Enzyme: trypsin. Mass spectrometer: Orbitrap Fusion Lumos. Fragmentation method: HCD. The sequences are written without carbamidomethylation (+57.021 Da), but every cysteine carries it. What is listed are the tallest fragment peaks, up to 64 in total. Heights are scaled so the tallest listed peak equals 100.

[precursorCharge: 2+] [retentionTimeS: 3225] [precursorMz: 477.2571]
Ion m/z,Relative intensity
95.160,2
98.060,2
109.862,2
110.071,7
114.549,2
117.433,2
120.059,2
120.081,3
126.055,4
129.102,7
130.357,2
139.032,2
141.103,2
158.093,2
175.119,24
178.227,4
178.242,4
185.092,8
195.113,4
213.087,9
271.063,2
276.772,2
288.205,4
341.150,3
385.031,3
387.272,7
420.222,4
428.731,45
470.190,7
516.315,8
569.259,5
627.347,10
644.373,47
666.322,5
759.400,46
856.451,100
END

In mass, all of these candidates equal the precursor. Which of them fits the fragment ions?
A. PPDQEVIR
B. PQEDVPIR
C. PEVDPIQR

Best fit: A
b and y ion matches: 9 for A, 7 for B and 3 for C.

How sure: almost certain
Annotated peaks: y1-NH3+ (158.093) | y1+ (175.119) | int. PD-CO (185.092) | b2+ (195.113) | int. PD (213.087) | y2+ (288.205) | y3+ (387.272) | y7++ (428.731) | int. PDQE (470.190) | y4+ (516.315) | int. PDQEV (569.259) | y5-NH3+ (627.347) | y5+ (644.373) | y6+ (759.400) | y7+ (856.451)